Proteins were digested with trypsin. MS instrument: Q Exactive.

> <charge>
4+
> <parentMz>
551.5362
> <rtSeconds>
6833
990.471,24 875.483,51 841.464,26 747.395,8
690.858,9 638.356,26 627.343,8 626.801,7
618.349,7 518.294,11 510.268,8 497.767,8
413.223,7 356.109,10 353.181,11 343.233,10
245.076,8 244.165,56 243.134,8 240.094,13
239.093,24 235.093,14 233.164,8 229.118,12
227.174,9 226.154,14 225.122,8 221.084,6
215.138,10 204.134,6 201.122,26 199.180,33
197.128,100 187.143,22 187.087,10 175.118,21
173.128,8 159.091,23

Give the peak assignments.
ion	m/z
y2 +PK	244.165
y4 +EH	510.268
y5 +K	638.356
y8++ +NEL	497.767
y10++ +EE	626.801
y11++ +K	690.858
y12++ +L	747.395
b2 +[-17.0265]-QL	225.122
b3 +Q	353.181
y2-H2O	226.154
a2	197.128

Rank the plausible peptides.
#1 [-17.0265]-QLQEDILKEENELKEHPK [0.99]

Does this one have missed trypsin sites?
Yes, 2; the enzyme did not cut after K8 and K14.